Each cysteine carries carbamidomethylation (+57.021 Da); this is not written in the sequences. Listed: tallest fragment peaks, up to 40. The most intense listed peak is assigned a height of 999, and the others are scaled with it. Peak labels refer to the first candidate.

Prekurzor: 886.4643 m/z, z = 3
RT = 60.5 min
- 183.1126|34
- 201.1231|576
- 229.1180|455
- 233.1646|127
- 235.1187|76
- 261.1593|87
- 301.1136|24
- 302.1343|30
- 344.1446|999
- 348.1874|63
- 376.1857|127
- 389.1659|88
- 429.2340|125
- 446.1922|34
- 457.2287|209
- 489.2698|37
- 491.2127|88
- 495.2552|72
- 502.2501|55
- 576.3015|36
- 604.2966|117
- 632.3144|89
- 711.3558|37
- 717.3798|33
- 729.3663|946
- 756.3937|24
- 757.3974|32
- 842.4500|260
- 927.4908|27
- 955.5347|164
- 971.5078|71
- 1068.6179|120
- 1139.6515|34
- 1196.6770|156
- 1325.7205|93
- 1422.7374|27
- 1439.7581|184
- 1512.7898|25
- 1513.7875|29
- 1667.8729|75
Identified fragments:
ion	m/z
y3 +NSK	348.1874
y4 +F	495.2552
y5 +H	632.3144
y6 +P	729.3663
y7 +L	842.4500
y8 +L	955.5347
y9 +L	1068.6179
y10 +A	1139.6515
y11 +G	1196.6770
y12 +E	1325.7205
y13 +N	1439.7581
y15 +DI	1667.8729
y17^2+ +SV	927.4908
b2 +DL	229.1180
b3 +D	344.1446
b4 +I	457.2287
b5 +F	604.2966
b6 +L	717.3798
y6-H2O	711.3558
y13-NH3	1422.7374
a2	201.1231
a4	429.2340
a5	576.3015
internal IF-CO	233.1646
internal PH	235.1187
internal IF	261.1593
internal NEG	301.1136
internal SVD	302.1343
internal DIF	376.1857
internal SSVD	389.1659
internal LDIF	489.2698
Possible sequences:
  DLDIFLSSVDINEGALLLPHFNSK 99%
Mass error: -1.4 ppm | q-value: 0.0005 | Precursor neutral mass: 2656.371 Da | Stretches of unproven order: D1-L2, S8-V9, D10-I11, N22-K24

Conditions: Source organism: Glycine max. Experimental condition: material: seed (soy ingredient); extract: Tris-HCl urea DTT PVPP buffer, tryptic digest. Protein digestion was performed with trypsin. How were the spectra acquired? On Q Exactive, using HCD.